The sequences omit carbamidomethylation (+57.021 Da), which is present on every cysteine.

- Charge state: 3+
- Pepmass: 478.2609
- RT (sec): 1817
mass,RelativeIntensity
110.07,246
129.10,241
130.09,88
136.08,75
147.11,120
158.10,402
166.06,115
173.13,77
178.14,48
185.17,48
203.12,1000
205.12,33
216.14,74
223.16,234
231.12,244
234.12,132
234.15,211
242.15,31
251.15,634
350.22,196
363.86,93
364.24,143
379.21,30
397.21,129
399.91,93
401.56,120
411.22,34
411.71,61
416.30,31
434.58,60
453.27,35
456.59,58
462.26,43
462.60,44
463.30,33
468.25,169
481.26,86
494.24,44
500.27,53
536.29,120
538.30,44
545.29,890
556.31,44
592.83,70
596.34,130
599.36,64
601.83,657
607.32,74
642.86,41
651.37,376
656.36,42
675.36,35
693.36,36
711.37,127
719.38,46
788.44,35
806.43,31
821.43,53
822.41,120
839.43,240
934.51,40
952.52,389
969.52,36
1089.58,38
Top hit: MVLHIQDKAYSK
How sure: high, 99%
Modified residues: none
Elemental formula: C64H105N17O18S
Monoisotopic mass: 1431.7544 Da
Precursor error: +4.5 ppm
Backbone bonds with an ion: 11 of 11
Observed mass: 1431.761 Da
Matched peaks: 147.11 (y(1)), 234.15 (y(2)), 397.21 (y(3)), 468.25 (y(4)), 596.34 (y(5)), 711.37 (y(6)), 839.43 (y(7)), 952.52 (y(8)), 1089.58 (y(9)), 545.29 (y(9)^2+), 363.86 (y(9)^3+), 601.83 (y(10)^2+), 401.56 (y(10)^3+), 651.37 (y(11)^2+), 434.58 (y(11)^3+), 231.12 (b(2)), 129.10 (y(1)-H2O), 130.09 (y(1)-NH3), 216.14 (y(2)-H2O), 693.36 (y(6)-H2O), 821.43 (y(7)-H2O), 822.41 (y(7)-NH3), 411.22 (y(7)-H2O^2+), 411.71 (y(7)-NH3^2+), 934.51 (y(8)-H2O), 536.29 (y(9)-H2O^2+), 592.83 (y(10)-H2O^2+), 203.12 (a(2)), 223.16 (int LH-CO), 242.15 (int IQ), 251.15 (int LH), 350.22 (int VLH), 364.24 (int LHI), 463.30 (int VLHI), 494.24 (int HIQD), 110.07 (imm H), 136.08 (imm Y)

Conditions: The biological source of the sample is Homo sapiens. Cleaved with trypsin. The experiment used HCD for fragmentation.